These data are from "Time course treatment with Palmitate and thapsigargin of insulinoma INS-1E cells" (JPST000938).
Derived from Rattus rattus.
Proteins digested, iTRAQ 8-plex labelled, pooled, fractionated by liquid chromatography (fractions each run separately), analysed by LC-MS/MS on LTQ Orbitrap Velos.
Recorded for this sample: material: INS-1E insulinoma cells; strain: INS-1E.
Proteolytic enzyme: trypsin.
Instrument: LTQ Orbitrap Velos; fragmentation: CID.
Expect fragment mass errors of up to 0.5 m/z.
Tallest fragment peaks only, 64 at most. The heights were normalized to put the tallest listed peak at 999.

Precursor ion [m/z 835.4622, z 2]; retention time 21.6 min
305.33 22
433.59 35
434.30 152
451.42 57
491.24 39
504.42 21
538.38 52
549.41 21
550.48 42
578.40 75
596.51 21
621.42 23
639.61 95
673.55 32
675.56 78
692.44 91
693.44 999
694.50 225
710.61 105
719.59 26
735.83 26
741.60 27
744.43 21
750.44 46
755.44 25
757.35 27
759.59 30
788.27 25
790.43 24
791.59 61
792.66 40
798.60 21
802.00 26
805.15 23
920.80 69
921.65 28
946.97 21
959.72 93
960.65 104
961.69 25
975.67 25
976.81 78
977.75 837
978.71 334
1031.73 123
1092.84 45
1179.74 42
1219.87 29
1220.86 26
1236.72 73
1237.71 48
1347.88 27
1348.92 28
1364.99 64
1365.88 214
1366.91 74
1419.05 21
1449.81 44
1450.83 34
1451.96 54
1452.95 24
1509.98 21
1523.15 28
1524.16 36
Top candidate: (+304.21)-EGSDGPLATSK(+304.21) - 0.99
Mods: an iTRAQ 8-plex tag on the N-terminus and an iTRAQ 8-plex tag on K11; Chemical formula: C57[13C]14H120N18[15N]2O25; Calculated mass: 1668.9144 Da; Bonds covered: 9 of 10; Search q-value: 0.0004; Measured neutral mass: 1668.910 Da; Order not fixed by the main ion series: P6-L7
Assigned peaks: y1 at 451.42, y2 at 538.38, y3 at 639.61, y4 at 710.61, y6 at 920.80, y7 at 977.75, y8 at 1092.84, y9 at 1179.74, y10 at 1236.72, b1 at 434.30, b2 at 491.24, b3 at 578.40, b4 at 693.44, b5 at 750.44, b7 at 960.65, b8 at 1031.73, y3-H2O at 621.42, y4-H2O at 692.44, y7-H2O at 959.72, b4-H2O at 675.56, a3 at 550.48, b4+i at 694.50, y6+i at 921.65, b7+i at 961.69, y7+i at 978.71, y10+i at 1237.71